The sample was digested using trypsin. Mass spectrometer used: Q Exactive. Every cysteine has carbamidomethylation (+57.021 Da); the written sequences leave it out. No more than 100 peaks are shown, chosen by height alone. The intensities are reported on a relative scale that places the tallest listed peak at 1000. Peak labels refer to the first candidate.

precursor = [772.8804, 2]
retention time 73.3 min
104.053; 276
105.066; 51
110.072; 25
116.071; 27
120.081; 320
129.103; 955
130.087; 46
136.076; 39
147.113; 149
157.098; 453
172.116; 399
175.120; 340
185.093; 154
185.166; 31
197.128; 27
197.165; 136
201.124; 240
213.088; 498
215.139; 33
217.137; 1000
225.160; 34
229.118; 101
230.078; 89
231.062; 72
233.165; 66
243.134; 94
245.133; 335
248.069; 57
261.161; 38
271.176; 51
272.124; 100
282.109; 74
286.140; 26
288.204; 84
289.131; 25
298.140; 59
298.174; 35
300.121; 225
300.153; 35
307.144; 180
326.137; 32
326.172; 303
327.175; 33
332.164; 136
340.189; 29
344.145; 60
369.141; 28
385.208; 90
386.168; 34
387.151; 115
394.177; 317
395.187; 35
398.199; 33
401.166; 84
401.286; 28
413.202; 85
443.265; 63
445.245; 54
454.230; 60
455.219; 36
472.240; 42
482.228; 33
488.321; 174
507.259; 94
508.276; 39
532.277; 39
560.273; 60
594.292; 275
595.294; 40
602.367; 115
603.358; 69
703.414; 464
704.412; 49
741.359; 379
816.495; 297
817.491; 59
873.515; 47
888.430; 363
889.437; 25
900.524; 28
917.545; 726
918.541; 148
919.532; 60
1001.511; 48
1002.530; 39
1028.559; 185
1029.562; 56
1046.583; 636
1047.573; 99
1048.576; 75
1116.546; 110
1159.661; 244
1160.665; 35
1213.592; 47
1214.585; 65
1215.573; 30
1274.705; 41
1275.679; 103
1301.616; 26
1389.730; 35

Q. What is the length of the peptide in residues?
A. It contains 13 residues.

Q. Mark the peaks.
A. y1+ +K (147.113), y2+ +C (307.144), y3+ +S (394.177), y4+ +L (507.259), y5+ +S (594.292), y6+ +F (741.359), y7+ +F (888.430), y8+ +L (1001.511), y9+ +D (1116.546), y10+ +P (1213.592), b2+ +ML (245.133), b3+ +S (332.164), y1-H2O+ (129.103), y1-NH3+ (130.087), y2-H2O+ (289.131), a2+ (217.137), int(SPD-H2O) (282.109), int(LSP) (298.174), int(SPD) (300.121), int(PDL) (326.172), int(LSPD) (413.202), immonium M (104.053), immonium F (120.081), int(PDL) isotope (327.175), y5+ isotope (595.294), y7+ isotope (889.437), y10+ isotope (1214.585)

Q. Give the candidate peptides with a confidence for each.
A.
#1 MLSPDLFFSLSCK (99%)